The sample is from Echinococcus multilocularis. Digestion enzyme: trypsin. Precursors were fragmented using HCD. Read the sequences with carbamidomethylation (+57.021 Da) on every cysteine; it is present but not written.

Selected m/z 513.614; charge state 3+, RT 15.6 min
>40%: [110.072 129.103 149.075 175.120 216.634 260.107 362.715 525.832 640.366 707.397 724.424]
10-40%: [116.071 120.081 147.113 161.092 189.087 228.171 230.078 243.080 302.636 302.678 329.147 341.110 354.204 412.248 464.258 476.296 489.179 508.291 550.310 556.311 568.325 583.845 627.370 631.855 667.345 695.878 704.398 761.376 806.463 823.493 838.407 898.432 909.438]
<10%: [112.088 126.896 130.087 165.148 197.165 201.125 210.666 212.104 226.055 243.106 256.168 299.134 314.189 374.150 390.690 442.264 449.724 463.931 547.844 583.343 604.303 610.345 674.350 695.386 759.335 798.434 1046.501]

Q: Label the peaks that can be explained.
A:
  175.120 y1
  627.370 y5
  314.189 y5²⁺
  724.424 y6
  362.715 y6²⁺
  823.493 y7
  412.248 y7²⁺
  476.296 y8²⁺
  525.832 y9²⁺
  583.343 y10²⁺
  640.366 y11²⁺
  704.398 y12²⁺
  260.107 b2
  374.150 b3
  489.179 b4
  610.345 y5-NH3
  707.397 y6-NH3
  354.204 y6-NH3²⁺
  806.463 y7-NH3
  631.855 y11-NH3²⁺
  695.386 y12-H2O²⁺
  695.878 y12-NH3²⁺
  243.080 b2-NH3
  674.350 b12-NH3²⁺
  228.171 internal VK
  230.078 internal ND
  329.147 internal NDV
  550.310 internal PPAQR
  112.088 immonium R-NH3
  583.845 y10²⁺ M+1

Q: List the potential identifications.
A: MQNDVKVPPAQRR
ID confidence: 0.99